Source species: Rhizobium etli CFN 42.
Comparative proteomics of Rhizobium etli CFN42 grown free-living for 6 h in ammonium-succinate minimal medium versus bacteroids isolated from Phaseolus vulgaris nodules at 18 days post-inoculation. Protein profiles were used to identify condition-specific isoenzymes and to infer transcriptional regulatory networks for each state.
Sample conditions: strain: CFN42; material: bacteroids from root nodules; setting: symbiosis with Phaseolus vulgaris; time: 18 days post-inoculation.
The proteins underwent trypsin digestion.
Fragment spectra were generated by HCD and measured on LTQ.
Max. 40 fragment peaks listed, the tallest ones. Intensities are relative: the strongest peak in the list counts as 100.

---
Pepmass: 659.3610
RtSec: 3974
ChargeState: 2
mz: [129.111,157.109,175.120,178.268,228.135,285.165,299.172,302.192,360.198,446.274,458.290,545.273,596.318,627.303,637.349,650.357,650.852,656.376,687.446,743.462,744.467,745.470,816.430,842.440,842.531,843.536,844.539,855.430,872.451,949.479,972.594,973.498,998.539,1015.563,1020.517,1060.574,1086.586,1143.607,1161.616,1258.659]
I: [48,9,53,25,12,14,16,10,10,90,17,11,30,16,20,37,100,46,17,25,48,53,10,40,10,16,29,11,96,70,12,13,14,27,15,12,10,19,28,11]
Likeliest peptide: RTSAELVDTLGR, probability 0.99
Mods: none | Molecular formula: C54H96N18O20 | Theoretical neutral mass: 1316.7048 Da | Precursor error: +2.0 ppm | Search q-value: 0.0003 | Source protein: Hypothetical conserved protein (RHE_CH03082, Q2K5N8) | Location: 168-179 | Species: Rhizobium etli | Order taken from the database: S3-E5, L6-D8
Ions assigned: 650.852: precursor-NH3²⁺, 872.451: b8, 446.274: y4, 175.120: y1, 650.357: precursor-H2O²⁺, 1161.616: y11, 1143.607: b11, 973.498: b9, 1060.574: y10, 855.430: b8-NH3, 545.273: b5, 1086.586: b10, 157.109: y1-H2O